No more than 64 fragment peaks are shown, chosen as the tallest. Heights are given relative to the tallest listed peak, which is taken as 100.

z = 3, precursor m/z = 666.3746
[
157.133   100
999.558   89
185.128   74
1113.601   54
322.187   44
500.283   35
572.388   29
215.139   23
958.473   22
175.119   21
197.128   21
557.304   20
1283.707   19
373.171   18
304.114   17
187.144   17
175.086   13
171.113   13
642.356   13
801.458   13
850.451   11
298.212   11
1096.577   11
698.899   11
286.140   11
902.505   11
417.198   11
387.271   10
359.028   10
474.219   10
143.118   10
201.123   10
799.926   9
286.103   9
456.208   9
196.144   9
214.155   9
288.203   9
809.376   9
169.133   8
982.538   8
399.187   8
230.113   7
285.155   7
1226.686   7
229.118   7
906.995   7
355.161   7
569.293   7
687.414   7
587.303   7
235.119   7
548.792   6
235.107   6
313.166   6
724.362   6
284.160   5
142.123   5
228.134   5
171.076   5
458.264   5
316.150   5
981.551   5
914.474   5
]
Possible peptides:
1) AILTSDLGINPTNDGKVIR | 0.99
Modifications: none; Chemical formula: C86H149N25O29; Calculated monoisotopic mass: 1996.0953 Da; Precursor mass error: +3.3 ppm; Explained intensity: 77%; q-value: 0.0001; Species: Roseburia intestinalis
What each peak is:
[
157.133   100 = a_2+
999.558   89 = y_9+
185.128   74 = b_2+
1113.601   54 = y_10+
322.187   44 = none
500.283   35 = y_9++
572.388   29 = y_5+
215.139   23 = internal LT
958.473   22 = none
175.119   21 = y_1+
197.128   21 = internal LT-H2O
557.304   20 = y_10++
1283.707   19 = y_12+
373.171   18 = internal SDLG
304.114   17 = internal TSD
187.144   17 = internal LT-CO
175.086   13 = none
171.113   13 = internal LG
642.356   13 = y_12++
801.458   13 = y_7+
850.451   11 = y_16++
298.212   11 = b_3+
1096.577   11 = y_10-NH3+
698.899   11 = y_13++
286.140   11 = internal DLG
902.505   11 = y_8+
417.198   11 = internal LTSD
387.271   10 = y_3+
359.028   10 = none
474.219   10 = none
143.118   10 = internal LG-CO
201.123   10 = internal DL-CO
799.926   9 = y_15++
286.103   9 = internal TSD-H2O
456.208   9 = none
196.144   9 = none
214.155   9 = none
288.203   9 = y_2+
809.376   9 = none
169.133   8 = none
982.538   8 = y_9-NH3+
399.187   8 = none
230.113   7 = none
285.155   7 = internal GIN
1226.686   7 = y_11+
229.118   7 = internal DL
906.995   7 = y_17++
355.161   7 = none
569.293   7 = none
687.414   7 = y_6+
587.303   7 = none
235.119   7 = none
548.792   6 = y_10-NH3++
235.107   6 = none
313.166   6 = none
724.362   6 = none
284.160   5 = none
142.123   5 = none
228.134   5 = internal IN
171.076   5 = none
458.264   5 = none
316.150   5 = internal SDL
981.551   5 = y_9-H2O+
914.474   5 = none
]

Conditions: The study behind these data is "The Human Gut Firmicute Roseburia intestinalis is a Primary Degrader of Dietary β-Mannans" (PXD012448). This one is from Roseburia intestinalis L1-82. Sample conditions: strain: L1-82; genome: PRJNA30005; medium: YCFA with 0.5% glucose; time: mid-exponential phase. Enzyme: trypsin. The mass spectrometer used was Q Exactive, with HCD as the fragmentation method.